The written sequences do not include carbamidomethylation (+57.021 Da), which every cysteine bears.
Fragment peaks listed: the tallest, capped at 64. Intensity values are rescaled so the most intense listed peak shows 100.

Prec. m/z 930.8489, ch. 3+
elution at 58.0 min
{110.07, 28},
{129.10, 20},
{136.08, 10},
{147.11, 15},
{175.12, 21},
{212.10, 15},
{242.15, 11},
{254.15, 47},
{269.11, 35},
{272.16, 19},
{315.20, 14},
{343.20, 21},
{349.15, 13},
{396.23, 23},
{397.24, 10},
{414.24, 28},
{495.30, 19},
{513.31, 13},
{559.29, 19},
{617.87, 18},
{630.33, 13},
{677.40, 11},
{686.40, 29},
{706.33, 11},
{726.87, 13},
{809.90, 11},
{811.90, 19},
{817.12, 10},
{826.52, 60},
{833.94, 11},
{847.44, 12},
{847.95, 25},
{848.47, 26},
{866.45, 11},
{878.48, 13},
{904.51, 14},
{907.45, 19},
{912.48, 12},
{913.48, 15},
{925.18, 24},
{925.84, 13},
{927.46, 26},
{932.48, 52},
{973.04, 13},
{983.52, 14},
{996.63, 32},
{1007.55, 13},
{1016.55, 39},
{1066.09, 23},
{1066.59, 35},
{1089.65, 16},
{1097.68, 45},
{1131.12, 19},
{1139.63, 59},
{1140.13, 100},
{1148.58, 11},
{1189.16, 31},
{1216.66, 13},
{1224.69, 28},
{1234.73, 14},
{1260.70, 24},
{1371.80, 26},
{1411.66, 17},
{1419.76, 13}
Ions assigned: 175.12 y1 +R, 826.52 y7, 996.63 y9 +GL, 1097.68 y10 +T, 1234.73 y11 +H, 617.87 y11(2+), 1371.80 y12 +H, 686.40 y12(2+), 904.51 y16(2+), 973.04 y17(2+) +H, 1016.55 y18(2+) +S, 1066.09 y19(2+) +V, 1139.63 y20(2+) +F, 1189.16 y21(2+) +V, 1224.69 y22(2+) +A, 272.16 b3 +GTL, 343.20 b4 +A, 414.24 b5 +A, 513.31 b6 +V, 1419.76 b14, 847.44 b16(2+) +HH, 677.40 y12-H2O(2+), 1007.55 y18-H2O(2+), 1131.12 y20-NH3(2+), 254.15 b3-H2O, 396.23 b5-H2O, 495.30 b6-H2O, 315.20 a4, 925.18 precursor-NH3(3+), 242.15 int. LQ, 110.07 H immonium, 1066.59 y19(2+) isotope, 1140.13 y20(2+) isotope
Peptide candidates:
  GTLAAVFVSHLHADHHTGLPSILLQR (99%)
Modifications: none
Monoisotopic mass: 2789.5089 Da
Cleavages seen: 14 of 25
Organism: Homo sapiens
Stretches of unproven order: G1-L3, L11-D14, G18-L19, P20-Q25

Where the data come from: This sample is of Homo sapiens origin. For these spectra the fragmentation method was HCD.